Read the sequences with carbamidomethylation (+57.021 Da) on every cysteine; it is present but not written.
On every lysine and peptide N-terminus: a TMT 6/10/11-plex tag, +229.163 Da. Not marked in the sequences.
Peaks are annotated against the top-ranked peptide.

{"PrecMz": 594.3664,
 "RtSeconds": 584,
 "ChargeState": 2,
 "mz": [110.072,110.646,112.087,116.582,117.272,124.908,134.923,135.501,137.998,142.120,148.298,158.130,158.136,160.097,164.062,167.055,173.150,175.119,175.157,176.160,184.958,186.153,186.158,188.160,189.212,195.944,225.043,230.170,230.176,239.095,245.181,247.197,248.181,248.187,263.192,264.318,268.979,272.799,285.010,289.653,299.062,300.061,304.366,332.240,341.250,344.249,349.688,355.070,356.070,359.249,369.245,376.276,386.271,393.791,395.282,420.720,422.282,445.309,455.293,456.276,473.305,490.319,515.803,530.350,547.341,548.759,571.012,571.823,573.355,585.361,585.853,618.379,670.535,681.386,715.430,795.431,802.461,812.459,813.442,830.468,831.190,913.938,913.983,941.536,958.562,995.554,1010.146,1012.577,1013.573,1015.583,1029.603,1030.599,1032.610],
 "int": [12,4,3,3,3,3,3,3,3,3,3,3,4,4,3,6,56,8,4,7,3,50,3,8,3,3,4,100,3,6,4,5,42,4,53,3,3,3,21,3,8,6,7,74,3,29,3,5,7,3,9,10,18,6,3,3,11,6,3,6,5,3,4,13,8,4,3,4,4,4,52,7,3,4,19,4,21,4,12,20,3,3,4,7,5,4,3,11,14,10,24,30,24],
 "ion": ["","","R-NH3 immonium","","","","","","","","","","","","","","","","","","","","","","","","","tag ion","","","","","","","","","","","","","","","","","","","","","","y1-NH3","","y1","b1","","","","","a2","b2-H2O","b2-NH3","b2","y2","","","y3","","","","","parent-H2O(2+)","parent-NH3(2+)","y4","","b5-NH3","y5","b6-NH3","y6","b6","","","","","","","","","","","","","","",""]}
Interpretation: RSPAGNK
ID confidence: 0.99
Mods: only the fixed ones
Elemental formula: C45[13C]8H92N14[15N]2O14
Precursor mass error: -0.5 ppm
Cleavages seen: 6 of 6
Precursor neutral mass: 1186.718 Da
Residues whose order the peaks leave open: none

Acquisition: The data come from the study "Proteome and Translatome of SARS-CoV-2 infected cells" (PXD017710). Species of origin: Homo sapiens. Experimental condition: run type: fraction series; material: cells; fraction: 6. Enzymatic digestion was performed using trypsin. Instrument used: Q Exactive HF. Fragmentation used: HCD.